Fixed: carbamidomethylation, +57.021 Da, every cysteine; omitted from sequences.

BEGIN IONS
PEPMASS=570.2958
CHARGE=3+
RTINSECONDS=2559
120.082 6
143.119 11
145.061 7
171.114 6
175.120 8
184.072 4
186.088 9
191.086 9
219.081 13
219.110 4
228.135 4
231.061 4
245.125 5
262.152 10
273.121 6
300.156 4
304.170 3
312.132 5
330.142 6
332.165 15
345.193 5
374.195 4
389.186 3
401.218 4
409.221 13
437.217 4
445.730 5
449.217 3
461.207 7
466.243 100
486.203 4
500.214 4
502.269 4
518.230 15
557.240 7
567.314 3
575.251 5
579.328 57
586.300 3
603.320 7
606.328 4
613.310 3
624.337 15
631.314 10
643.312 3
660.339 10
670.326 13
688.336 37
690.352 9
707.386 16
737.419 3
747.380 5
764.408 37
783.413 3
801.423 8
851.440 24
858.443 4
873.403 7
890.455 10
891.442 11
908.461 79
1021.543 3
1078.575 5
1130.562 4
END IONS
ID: M(+15.99)ALEGIGIGSGQLGFSR (0.99)
Mods: oxidation on M1
Calculated monoisotopic mass: 1707.8614 Da
Precursor error: +2.4 ppm
Share of listed intensity explained: 90%
Organism: Homo sapiens
Precursor neutral mass: 1707.866 Da
Order taken from the database: M1-A2
Labelled peaks:
m/z 175.120: y1
m/z 262.152: y2
m/z 409.221: y3
m/z 466.243: y4
m/z 579.328: y5
m/z 707.386: y6
m/z 764.408: y7
m/z 851.440: y8
m/z 908.461: y9
m/z 1021.543: y10
m/z 1078.575: y11
m/z 219.081: b2
m/z 332.165: b3
m/z 461.207: b4
m/z 518.230: b5
m/z 631.314: b6
m/z 688.336: b7
m/z 801.423: b8
m/z 858.443: b9
m/z 1130.562: b12
m/z 245.125: y2-NH3
m/z 449.217: y4-NH3
m/z 345.193: y6-H2O++
m/z 747.380: y7-NH3
m/z 374.195: y7-NH3++
m/z 890.455: y9-H2O
m/z 891.442: y9-NH3
m/z 445.730: y9-H2O++
m/z 502.269: y10-H2O++
m/z 500.214: b5-H2O
m/z 567.314: b6-CH4SO
m/z 613.310: b6-H2O
m/z 624.337: b7-CH4SO
m/z 670.326: b7-H2O
m/z 737.419: b8-CH4SO
m/z 783.413: b8-H2O
m/z 191.086: a2
m/z 304.170: a3
m/z 603.320: a6
m/z 660.339: a7
m/z 143.119: int. GI-CO
m/z 145.061: int. GS
m/z 171.114: int. GI
m/z 186.088: int. GQ
m/z 228.135: int. GIG
m/z 273.121: int. SGQ
m/z 300.156: int. LEG
m/z 330.142: int. GSGQ
m/z 120.082: imm(F)

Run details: Sampled organism(s): Homo sapiens. Protein digestion was performed with trypsin. These are HCD spectra.